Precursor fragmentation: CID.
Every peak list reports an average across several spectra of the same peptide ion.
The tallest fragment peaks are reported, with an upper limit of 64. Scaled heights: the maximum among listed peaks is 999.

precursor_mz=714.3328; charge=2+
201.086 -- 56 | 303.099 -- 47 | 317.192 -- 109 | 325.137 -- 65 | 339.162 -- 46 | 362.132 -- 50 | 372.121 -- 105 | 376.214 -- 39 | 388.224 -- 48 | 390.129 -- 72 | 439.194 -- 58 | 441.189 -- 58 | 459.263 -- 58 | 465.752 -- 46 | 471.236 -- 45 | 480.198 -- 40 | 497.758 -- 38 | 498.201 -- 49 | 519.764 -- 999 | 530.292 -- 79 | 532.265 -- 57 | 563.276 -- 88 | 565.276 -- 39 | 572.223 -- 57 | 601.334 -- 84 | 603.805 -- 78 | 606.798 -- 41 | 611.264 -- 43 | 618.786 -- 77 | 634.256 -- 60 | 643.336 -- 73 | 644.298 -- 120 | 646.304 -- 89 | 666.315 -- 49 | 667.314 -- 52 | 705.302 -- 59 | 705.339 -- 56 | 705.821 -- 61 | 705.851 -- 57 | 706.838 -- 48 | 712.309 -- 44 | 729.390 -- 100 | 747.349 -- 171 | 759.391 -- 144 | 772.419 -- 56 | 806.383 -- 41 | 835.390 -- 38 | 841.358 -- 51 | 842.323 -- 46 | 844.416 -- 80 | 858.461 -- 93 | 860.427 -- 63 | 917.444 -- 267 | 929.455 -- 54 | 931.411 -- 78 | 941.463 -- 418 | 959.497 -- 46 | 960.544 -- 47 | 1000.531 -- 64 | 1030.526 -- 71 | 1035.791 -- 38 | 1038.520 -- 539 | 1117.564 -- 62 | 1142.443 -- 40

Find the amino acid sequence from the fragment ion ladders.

Neutral mass 1426.651 Da (precursor m/z 714.3328, 2+).

The y ions, taken from the C-terminus, build up from water plus a proton (19.018):
y? 317.192: +298.174 = a gap that this step does not resolve
y? 388.224: +71.032 = A
y? 459.263: +71.039 = A
y? 530.292: +71.029 = A
y? 601.334: +71.042 = A
y? 729.390: +128.056 = Q
y? 844.416: +115.026 = D
y? 941.463: +97.047 = P
y? 1038.520: +97.057 = P
Remainder from the last y ion to MH+: 389.14 = a gap that this step does not resolve

b series | from N-terminus | start H+ (1.007):
b? 303.099: +302.092 = a gap that this step does not resolve
b? 390.129: +87.030 = S

Sequence with mass gaps: <302.092>SPPDQAAAA<298.174>.

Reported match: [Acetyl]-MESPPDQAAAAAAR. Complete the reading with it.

- [Acetyl]-ME: calculated 302.094, observed 302.092
- AAR: calculated 298.175, observed 298.174
The whole peptide comes to 1426.651 Da, against 1426.651 measured.

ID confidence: confident, 99%
Annotation: 317.19 y3+ | 388.22 y4+ | 459.26 y5+ | 530.29 y6+ | 601.33 y7+ | 729.39 y8+ | 844.42 y9+ | 941.46 y10+ | 471.24 y10++ | 1038.52 y11+ | 519.76 y11++ | 563.28 y12++ | 303.10 b2+ | 390.13 b3+ | 618.79 y13-H2O++ | 372.12 b3-H2O+ | 362.13 a3+ | 705.82 precursor-NH3++